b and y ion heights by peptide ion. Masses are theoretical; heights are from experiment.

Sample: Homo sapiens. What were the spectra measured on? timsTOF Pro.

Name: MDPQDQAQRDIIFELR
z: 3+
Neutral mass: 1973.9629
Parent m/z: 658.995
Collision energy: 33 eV
Product m/z & height & label \\
288.20 & 34 & y2 \\
531.31 & 49 & y8²⁺ \\
564.31 & 69 & y4 \\
595.34 & 69 & y9²⁺ \\
630.86 & 9 & y10²⁺ \\
694.89 & 52 & y11²⁺ \\
752.40 & 90 & y12²⁺ \\
790.48 & 54 & y6 \\
816.43 & 26 & y13²⁺ \\
864.96 & 100 & y14²⁺ \\
922.47 & 60 & y15²⁺ \\

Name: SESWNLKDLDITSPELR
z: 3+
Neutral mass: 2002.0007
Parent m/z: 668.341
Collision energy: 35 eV
Product m/z & height & label \\
288.20 & 45 & y2 \\
514.30 & 56 & y4 \\
594.78 & 20 & b10²⁺ \\
601.33 & 74 & y5 \\
604.24 & 69 & b5 \\
643.85 & 66 & y11²⁺ \\
651.32 & 100 & b11²⁺ \\
702.38 & 78 & y6 \\
717.32 & 54 & b6 \\
757.41 & 76 & y13²⁺ \\
815.46 & 62 & y7 \\
960.44 & 64 & b8 \\
1073.53 & 69 & b9 \\
1158.60 & 60 & y10 \\
1188.55 & 17 & b10 \\
1286.70 & 30 & y11 \\
1399.78 & 7 & y12 \\

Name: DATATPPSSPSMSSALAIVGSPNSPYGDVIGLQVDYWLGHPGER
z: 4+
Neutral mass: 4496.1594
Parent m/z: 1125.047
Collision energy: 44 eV
Product m/z & height & label \\
359.16 & 72 & b4 \\
458.24 & 61 & y4 \\
460.20 & 64 & b5 \\
557.26 & 74 & b6 \\
557.78 & 98 & y9²⁺ \\
595.29 & 64 & y5 \\
741.34 & 59 & b8 \\
765.40 & 73 & y7 \\
828.37 & 54 & b9 \\
1114.54 & 100 & y9 \\
1143.50 & 85 & b12 \\
1285.13 & 44 & y23²⁺ \\
1357.15 & 51 & y25²⁺ \\
1406.69 & 10 & y26²⁺ \\

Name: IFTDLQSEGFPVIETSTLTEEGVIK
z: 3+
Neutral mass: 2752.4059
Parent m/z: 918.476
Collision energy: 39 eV
Product m/z & height & label \\
260.20 & 91 & y2 \\
359.27 & 93 & y3 \\
416.29 & 80 & y4 \\
477.23 & 81 & b4 \\
545.33 & 60 & y5 \\
589.32 & 72 & y11²⁺ \\
590.32 & 71 & b5 \\
674.37 & 49 & y6 \\
718.38 & 88 & b6 \\
759.92 & 100 & y14²⁺ \\
775.42 & 100 & y7 \\
805.41 & 68 & b7 \\
808.44 & 59 & y15²⁺ \\
888.50 & 67 & y8 \\
989.55 & 47 & y9 \\
991.47 & 58 & b9 \\
1018.53 & 9 & y19²⁺ \\
1076.58 & 52 & y10 \\
1082.55 & 9 & y20²⁺ \\
1138.54 & 42 & b10 \\
1177.63 & 50 & y11 \\
1306.67 & 56 & y12 \\
1334.66 & 70 & b12 \\
1419.76 & 84 & y13 \\
1615.88 & 31 & y15 \\

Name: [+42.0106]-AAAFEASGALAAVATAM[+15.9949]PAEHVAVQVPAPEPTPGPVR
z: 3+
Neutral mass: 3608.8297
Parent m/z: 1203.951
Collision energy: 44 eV
Product m/z & height & label \\
256.13 & 38 & b3 \\
403.20 & 69 & b4 \\
532.24 & 47 & b5 \\
559.30 & 100 & y11²⁺ \\
603.28 & 62 & b6 \\
690.31 & 54 & b7 \\
723.41 & 53 & y7 \\
747.33 & 17 & b8 \\
818.37 & 96 & b9 \\
931.45 & 70 & b10 \\
949.51 & 60 & y9 \\
1002.49 & 64 & b11 \\
1024.55 & 96 & y20²⁺ \\
1073.53 & 32 & b12 \\
1117.60 & 26 & y11 \\
1172.59 & 47 & b13 \\
1243.63 & 68 & b14 \\

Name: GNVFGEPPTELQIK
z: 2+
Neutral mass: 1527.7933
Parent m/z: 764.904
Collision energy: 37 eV
Product m/z & height & label \\
475.23 & 11 & b5 \\
604.27 & 51 & b6 \\
630.38 & 78 & y5 \\
731.43 & 65 & y6 \\
828.48 & 54 & y7 \\
925.54 & 100 & y8 \\
1054.58 & 48 & y9 \\
1111.60 & 97 & y10 \\
1258.67 & 43 & y11 \\

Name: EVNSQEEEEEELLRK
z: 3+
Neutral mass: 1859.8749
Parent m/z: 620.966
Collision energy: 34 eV
Product m/z & height & label \\
303.21 & 70 & y2 \\
329.72 & 100 & y5²⁺ \\
416.30 & 32 & y3 \\
529.38 & 41 & y4 \\
652.32 & 28 & y10²⁺ \\
658.42 & 43 & y5 \\
687.29 & 53 & b6 \\
716.35 & 44 & y11²⁺ \\
787.47 & 73 & y6 \\
816.89 & 7 & y13²⁺ \\
866.42 & 28 & y14²⁺ \\
916.51 & 54 & y7 \\
1045.55 & 59 & y8 \\
1174.59 & 7 & y9 \\
1303.64 & 62 & y10 \\

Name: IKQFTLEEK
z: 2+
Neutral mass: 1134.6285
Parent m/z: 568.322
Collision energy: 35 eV
Product m/z & height & label \\
276.16 & 76 & y2 \\
370.24 & 79 & b3 \\
405.20 & 93 & y3 \\
518.28 & 99 & y4 \\
619.33 & 100 & y5 \\
731.45 & 83 & b6 \\
766.40 & 69 & y6 \\
860.49 & 32 & b7 \\
894.46 & 99 & y7 \\
1022.55 & 73 & y8 \\

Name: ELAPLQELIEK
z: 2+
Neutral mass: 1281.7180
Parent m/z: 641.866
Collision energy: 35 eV
Product m/z & height & label \\
243.13 & 100 & b2 \\
502.32 & 64 & y4 \\
631.37 & 63 & y5 \\
652.37 & 75 & b6 \\
759.42 & 47 & y6 \\
781.41 & 64 & b7 \\
872.51 & 69 & y7 \\
894.49 & 76 & b8 \\
969.56 & 48 & y8 \\
1040.60 & 86 & y9 \\

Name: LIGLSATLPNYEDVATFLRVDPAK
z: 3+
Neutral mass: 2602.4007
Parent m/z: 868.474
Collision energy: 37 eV
Product m/z & height & label \\
227.18 & 71 & b2 \\
284.20 & 64 & b3 \\
315.20 & 62 & y3 \\
397.28 & 44 & b4 \\
430.23 & 43 & y4 \\
656.40 & 32 & b7 \\
685.40 & 26 & y6 \\
769.48 & 87 & b8 \\
798.48 & 60 & y7 \\
866.53 & 22 & b9 \\
869.44 & 25 & y15²⁺ \\
917.97 & 100 & y16²⁺ \\
974.51 & 72 & y17²⁺ \\
1025.04 & 51 & y18²⁺ \\
1046.60 & 44 & y9 \\
1060.55 & 39 & y19²⁺ \\
1104.07 & 63 & y20²⁺ \\
1117.64 & 24 & y10 \\
1189.12 & 23 & y22²⁺ \\
1193.64 & 5 & b22²⁺ \\

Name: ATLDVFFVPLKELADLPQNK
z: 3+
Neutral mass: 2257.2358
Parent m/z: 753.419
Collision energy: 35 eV
Product m/z & height & label \\
401.20 & 76 & b4 \\
486.27 & 96 & y4 \\
500.27 & 59 & b5 \\
599.35 & 44 & y5 \\
647.34 & 58 & b6 \\
683.39 & 100 & y12²⁺ \\
714.38 & 87 & y6 \\
772.94 & 78 & b14²⁺ \\
785.42 & 47 & y7 \\
806.46 & 77 & y14²⁺ \\
830.45 & 51 & b15²⁺ \\
879.99 & 45 & y15²⁺ \\
893.48 & 86 & b8 \\
898.50 & 36 & y8 \\
929.53 & 83 & y16²⁺ \\
990.53 & 9 & b9 \\
1027.54 & 46 & y9 \\
1043.58 & 93 & y18²⁺ \\
1094.11 & 98 & y19²⁺ \\
1155.64 & 30 & y10 \\
1365.77 & 24 & y12 \\